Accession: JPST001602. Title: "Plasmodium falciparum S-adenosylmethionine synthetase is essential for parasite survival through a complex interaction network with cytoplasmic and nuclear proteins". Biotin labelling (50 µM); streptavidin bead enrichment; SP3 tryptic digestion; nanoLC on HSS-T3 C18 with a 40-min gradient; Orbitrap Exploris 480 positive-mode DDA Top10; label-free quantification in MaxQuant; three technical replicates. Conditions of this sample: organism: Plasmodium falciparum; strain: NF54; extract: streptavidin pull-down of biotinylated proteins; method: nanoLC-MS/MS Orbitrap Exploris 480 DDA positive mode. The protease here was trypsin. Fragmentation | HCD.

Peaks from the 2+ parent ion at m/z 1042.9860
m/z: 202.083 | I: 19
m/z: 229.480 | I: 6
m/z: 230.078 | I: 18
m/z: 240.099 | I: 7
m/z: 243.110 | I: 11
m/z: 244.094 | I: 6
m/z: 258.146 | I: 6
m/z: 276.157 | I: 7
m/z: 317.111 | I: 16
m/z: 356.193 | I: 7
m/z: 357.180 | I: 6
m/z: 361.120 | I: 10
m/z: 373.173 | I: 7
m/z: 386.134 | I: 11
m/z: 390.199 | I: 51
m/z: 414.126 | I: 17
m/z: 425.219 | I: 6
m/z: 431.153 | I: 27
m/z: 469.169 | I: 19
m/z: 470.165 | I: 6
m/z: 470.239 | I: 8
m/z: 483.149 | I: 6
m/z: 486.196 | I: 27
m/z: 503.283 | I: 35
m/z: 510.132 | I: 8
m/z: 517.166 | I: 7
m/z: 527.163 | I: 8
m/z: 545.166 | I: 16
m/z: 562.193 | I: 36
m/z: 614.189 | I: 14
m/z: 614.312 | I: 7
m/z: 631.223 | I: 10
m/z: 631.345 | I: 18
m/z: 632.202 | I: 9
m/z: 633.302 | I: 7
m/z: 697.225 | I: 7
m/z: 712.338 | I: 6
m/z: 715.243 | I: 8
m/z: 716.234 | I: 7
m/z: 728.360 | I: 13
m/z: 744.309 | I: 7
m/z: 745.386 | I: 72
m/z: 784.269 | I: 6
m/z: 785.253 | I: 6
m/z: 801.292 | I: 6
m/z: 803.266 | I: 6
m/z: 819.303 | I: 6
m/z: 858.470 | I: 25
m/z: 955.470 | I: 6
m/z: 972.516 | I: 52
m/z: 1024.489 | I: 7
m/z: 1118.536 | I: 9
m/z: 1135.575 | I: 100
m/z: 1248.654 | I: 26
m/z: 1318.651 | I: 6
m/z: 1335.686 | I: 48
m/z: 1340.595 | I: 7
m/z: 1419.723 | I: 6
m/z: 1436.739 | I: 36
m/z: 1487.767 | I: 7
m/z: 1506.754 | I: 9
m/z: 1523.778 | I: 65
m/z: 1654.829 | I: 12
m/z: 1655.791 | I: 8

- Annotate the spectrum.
  276.157 [y2] | 390.199 [y3] | 503.283 [y4] | 631.345 [y5] | 745.386 [y6] | 858.470 [y7] | 972.516 [y8] | 1135.575 [y9] | 1248.654 [y10] | 1335.686 [y11] | 1436.739 [y12] | 1523.778 [y13] | 1654.829 [y14] | 202.083 [b2] | 317.111 [b3] | 431.153 [b4] | 562.193 [b5] | 1340.595 [b12] | 258.146 [y2-18] | 373.173 [y3-17] | 614.312 [y5-17] | 728.360 [y6-17] | 1118.536 [y9-17] | 1318.651 [y11-17] | 1419.723 [y12-17] | 1506.754 [y13-17] | 414.126 [b4-17] | 545.166 [b5-17] | 631.223 [b6-18] | 632.202 [b6-17] | 819.303 [b8-18] | 230.078 [int ND] | 243.110 [int NQ] | 244.094 [int NE] | 356.193 [int INQ] | 357.180 [int INE] | 361.120 [int DNM] | 470.239 [int NINQ]

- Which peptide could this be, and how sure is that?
  #1 SNDNMSTSIYNINQINEK (secure, 99%)

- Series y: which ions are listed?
  y2, y3, y4, y5, y6, y7, y8, y9, y10, y11, y12, y13 and y14.

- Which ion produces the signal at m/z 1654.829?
  It is y14 at m/z 1654.829: the last 14 residues (MSTSIYNINQINEK), charge 1+.

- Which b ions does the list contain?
  b2, b3, b4, b5 and b12.